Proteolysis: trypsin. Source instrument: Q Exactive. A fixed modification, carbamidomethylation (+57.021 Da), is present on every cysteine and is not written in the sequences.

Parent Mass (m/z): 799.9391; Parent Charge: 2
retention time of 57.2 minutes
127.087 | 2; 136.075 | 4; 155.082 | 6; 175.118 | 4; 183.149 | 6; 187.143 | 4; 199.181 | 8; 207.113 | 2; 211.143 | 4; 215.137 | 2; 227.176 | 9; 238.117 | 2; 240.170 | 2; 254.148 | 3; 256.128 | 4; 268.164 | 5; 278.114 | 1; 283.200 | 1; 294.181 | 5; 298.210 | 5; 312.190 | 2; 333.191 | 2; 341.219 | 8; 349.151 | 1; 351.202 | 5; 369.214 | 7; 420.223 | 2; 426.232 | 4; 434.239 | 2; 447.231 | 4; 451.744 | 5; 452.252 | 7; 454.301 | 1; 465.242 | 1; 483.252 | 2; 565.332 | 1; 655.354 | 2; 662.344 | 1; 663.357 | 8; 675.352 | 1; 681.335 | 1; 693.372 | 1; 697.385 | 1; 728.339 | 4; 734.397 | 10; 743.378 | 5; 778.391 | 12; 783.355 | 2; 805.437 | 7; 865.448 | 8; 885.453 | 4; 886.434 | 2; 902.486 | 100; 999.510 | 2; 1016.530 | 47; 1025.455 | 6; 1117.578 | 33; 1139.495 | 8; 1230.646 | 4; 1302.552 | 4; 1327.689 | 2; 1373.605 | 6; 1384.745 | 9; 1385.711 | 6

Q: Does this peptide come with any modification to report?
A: The answer is no.

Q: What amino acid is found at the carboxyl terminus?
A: Arginine, i.e. R.

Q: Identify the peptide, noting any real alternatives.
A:
- ITGPLTNPAANFNLR 0.99

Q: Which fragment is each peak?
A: 175.118 = y1; 663.357 = y5; 734.397 = y6; 805.437 = y7; 902.486 = y8; 451.744 = y8²⁺; 1016.530 = y9; 1117.578 = y10; 1230.646 = y11; 1327.689 = y12; 1384.745 = y13; 215.137 = b2; 369.214 = b4; 697.385 = b7; 885.453 = y8-NH3; 999.510 = y9-NH3; 655.354 = y12-H2O²⁺; 254.148 = b3-H2O; 351.202 = b4-H2O; 565.332 = b6-H2O; 187.143 = a2; 341.219 = a4; 127.087 = internal GP-CO; 155.082 = internal GP; 183.149 = internal PL-CO; 211.143 = internal PL; 238.117 = internal TGP-H2O; 256.128 = internal TGP; 268.164 = internal GPL; 294.181 = internal PLT-H2O; 312.190 = internal PLT; 426.232 = internal PLTN
Probable co-eluting peptide: LLAYNCSPSFNWK (2+), giving 227.176 = b2; 298.210 = b3; 333.191 = y2; 681.335 = y5; 778.391 = y6; 1025.455 = y8; 1139.495 = y9; 1302.552 = y10